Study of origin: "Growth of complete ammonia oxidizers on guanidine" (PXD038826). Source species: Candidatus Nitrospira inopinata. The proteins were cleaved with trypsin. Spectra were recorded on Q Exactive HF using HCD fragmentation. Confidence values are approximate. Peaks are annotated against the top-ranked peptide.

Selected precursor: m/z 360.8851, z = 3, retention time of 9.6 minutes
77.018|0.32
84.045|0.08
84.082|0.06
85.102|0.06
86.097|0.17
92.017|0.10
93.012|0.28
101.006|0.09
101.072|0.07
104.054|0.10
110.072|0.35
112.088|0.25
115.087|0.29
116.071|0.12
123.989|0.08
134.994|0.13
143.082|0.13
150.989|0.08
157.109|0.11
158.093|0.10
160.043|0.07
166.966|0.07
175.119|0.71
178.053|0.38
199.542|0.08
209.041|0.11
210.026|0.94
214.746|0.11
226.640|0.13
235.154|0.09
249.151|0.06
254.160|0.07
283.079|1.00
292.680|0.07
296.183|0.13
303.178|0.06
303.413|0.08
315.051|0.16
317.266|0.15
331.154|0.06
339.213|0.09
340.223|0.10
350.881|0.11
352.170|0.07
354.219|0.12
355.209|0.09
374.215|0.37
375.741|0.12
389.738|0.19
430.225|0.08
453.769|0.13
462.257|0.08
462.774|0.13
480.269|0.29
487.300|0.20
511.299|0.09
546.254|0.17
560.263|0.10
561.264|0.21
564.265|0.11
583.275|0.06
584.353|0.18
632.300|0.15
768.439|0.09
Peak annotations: y1 +R at 175.119; y2 +Q at 303.178; y3 +A at 374.215; y4 +L at 487.300; y5 +P at 584.353; y5^2+ at 292.680; y7 +PS at 768.439; y8^2+ +R at 462.774; b2^2+ +RR at 157.109; b4^2+ +PS at 249.151; b6^2+ +PL at 354.219; b7^2+ +A at 389.738; b8^2+ +Q at 453.769; y1-NH3 at 158.093; b2-NH3 at 296.183; b4-NH3 at 480.269; parent-NH3^3+ at 355.209; Q-NH3 immonium at 84.045; L/I immonium at 86.097; Q immonium at 101.072; R-NH3 immonium at 112.088
Likeliest peptide: RRPSPLAQR, probability 0.99
Molecular formula: C45H81N19O12
Monoisotopic mass: 1079.6312 Da
Error: +2.1 ppm
Matched intensity: 33%
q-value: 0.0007
Protein match: Putative Calcium-transporting ATPase (NITINOP_0570, A0A0S4KQV8)